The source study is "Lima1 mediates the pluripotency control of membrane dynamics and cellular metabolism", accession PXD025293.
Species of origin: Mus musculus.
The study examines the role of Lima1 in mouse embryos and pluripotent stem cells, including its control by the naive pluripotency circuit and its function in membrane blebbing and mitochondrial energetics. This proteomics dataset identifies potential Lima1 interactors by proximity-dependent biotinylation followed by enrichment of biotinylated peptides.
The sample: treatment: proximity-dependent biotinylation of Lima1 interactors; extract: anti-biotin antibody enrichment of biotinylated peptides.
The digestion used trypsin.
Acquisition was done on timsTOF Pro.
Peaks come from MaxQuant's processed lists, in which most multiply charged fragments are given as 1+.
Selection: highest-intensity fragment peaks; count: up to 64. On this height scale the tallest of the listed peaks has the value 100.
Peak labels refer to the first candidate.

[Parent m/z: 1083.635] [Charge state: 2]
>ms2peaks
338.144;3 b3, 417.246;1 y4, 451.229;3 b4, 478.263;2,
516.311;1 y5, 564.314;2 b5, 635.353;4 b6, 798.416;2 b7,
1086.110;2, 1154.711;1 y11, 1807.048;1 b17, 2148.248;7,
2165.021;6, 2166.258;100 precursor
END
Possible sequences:
1) EHALLAYTLGVKQLIVGVNK | 0.90
Theoretical neutral mass: 2165.2572 Da
Cleavages seen: 9 of 19